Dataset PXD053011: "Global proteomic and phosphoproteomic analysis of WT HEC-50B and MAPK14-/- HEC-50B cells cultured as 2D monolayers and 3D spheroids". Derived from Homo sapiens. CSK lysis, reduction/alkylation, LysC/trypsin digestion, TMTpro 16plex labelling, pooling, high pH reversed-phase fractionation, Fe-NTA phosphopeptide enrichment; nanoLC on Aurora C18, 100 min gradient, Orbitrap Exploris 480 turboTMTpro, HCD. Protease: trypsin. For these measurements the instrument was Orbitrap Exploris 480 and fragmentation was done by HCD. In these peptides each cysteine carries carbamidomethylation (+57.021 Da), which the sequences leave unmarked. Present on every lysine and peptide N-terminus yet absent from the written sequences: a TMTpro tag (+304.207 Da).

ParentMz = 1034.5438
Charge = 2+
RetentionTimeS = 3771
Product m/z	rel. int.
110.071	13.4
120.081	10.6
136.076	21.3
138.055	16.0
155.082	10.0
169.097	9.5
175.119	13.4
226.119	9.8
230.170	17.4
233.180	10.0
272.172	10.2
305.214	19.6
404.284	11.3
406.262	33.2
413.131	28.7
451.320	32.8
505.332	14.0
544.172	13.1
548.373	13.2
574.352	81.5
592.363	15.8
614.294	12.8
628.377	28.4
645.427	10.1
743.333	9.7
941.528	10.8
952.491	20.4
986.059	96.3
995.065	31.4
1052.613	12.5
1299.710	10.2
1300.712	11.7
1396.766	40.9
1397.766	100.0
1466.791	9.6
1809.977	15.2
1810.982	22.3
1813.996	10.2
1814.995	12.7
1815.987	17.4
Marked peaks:
* 175.119 = y1
* 628.377 = y6
* 1299.710 = y12
* 1396.766 = y13
* 406.262 = b1
* 505.332 = b2
* 574.352 = b3-H3PO4
* 305.214 = tag ion
* 1300.712 = y12 iso1
Top candidate: TVS(+79.97)PPTVCTIPTVVGR (90%)
Elemental formula: C81[13C]7H152N21[15N]2O29PS | Theoretical neutral mass: 2067.0760 Da | Precursor mass error: -1.4 ppm | Bonds covered: 6 of 15 | Species: Homo sapiens | Precursor neutral mass: 2067.073 Da